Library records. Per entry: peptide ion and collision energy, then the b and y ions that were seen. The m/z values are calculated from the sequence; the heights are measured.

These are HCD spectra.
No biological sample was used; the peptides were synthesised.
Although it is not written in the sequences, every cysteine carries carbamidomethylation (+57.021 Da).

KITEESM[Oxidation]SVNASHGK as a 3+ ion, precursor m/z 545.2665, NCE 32
147.113 (4) y(1)
204.134 (14) y(2)
242.186 (7) b(2)
341.193 (15) y(3)
400.206 (8) y(8)²⁺
428.225 (14) y(4)
499.262 (22) y(5)
517.240 (12) y(10)²⁺
613.305 (100) y(6)
688.351 (9) b(6)
696.807 (15) y(13)²⁺
712.374 (16) y(7)
753.349 (15) y(14)²⁺
799.406 (23) y(8)
835.387 (12) b(7)
922.419 (18) b(8)

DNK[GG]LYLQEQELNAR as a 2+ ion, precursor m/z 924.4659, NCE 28
175.119 (6) y(1)
230.077 (2) b(2)
246.156 (9) y(2)
360.199 (16) y(3)
472.215 (42) b(3)
473.283 (14) y(4)
585.299 (35) b(4)
602.326 (12) y(5)
730.384 (27) y(6)
748.362 (20) b(5)
809.931 (14) y(12)²⁺
859.427 (43) y(7)
861.446 (15) b(6)
866.952 (4) y(13)²⁺
987.485 (61) y(8)
989.505 (10) b(7)
1100.569 (74) y(9)
1118.548 (3) b(8)
1246.606 (7) b(9)
1263.633 (100) y(10)
1375.649 (2) b(10)
1376.717 (40) y(11)
1488.733 (2) b(11)

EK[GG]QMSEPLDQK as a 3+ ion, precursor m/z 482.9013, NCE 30
147.113 (5) y(1)
275.171 (21) y(2)
300.671 (43) y(5)²⁺
372.188 (6) b(2)
390.198 (16) y(3)
424.184 (1) b(6)²⁺
500.246 (9) b(3)
503.282 (14) y(4)
600.335 (100) y(5)
631.287 (4) b(4)
718.319 (5) b(5)
729.378 (7) y(6)
816.410 (7) y(7)
847.361 (4) b(6)

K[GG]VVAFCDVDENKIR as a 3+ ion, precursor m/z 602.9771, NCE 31
175.119 (23) y(1)
265.674 (3) y(4)²⁺
288.203 (9) y(2)
330.195 (4) y(5)²⁺
342.214 (16) b(2)
387.709 (7) y(6)²⁺
416.298 (6) y(3)
437.243 (13) y(7)²⁺
441.282 (16) b(3)
494.757 (3) y(8)²⁺
512.319 (15) b(4)
530.341 (31) y(4)
574.772 (29) y(9)²⁺
648.306 (44) y(10)²⁺
659.383 (35) y(5)
683.825 (52) y(11)²⁺
733.359 (100) y(12)²⁺
774.410 (66) y(6)
782.893 (14) y(13)²⁺
819.418 (3) b(6)
873.479 (20) y(7)
934.445 (19) b(7)
988.506 (32) y(8)
1148.541 (21) b(9)
1295.605 (6) y(10)
1366.642 (3) y(11)

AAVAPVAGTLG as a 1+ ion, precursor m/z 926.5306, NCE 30
143.081 (1) b(2)
189.123 (3) y(2)
242.150 (47) b(3)
313.187 (35) b(4)
410.240 (37) b(5)
418.230 (12) y(5)
509.308 (35) b(6)
580.345 (21) b(7)
614.351 (100) y(7)
637.367 (12) b(8)
685.388 (18) y(8)
738.414 (14) b(9)
851.499 (2) b(10)

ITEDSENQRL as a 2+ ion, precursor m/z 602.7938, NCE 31
215.139 (26) b(2)
288.203 (6) y(2)
416.262 (8) y(3)
459.209 (3) b(4)
530.305 (22) y(4)
537.247 (3) b(9)²⁺
546.252 (5) y(9)²⁺
659.347 (16) y(5)
746.379 (57) y(6)
861.406 (73) y(7)
990.449 (100) y(8)
1073.486 (7) b(9)
1091.496 (65) y(9)

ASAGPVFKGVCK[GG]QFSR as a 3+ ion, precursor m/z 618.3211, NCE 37
159.076 (32) b(2)
175.119 (28) y(1)
230.114 (4) b(3)
262.151 (11) y(2)
287.135 (6) b(4)
409.219 (17) y(3)
537.278 (20) y(4)
548.272 (4) y(8)²⁺
612.319 (30) y(9)²⁺
685.854 (32) y(10)²⁺
735.388 (12) y(11)²⁺
779.416 (16) y(5)
783.914 (17) y(12)²⁺
812.425 (15) y(13)²⁺
815.441 (5) b(9)
847.943 (8) y(14)²⁺
891.459 (6) y(15)²⁺
939.447 (35) y(6)
1038.515 (16) y(7)
1095.536 (100) y(8)
1223.631 (33) y(9)
1370.700 (21) y(10)
1469.768 (5) y(11)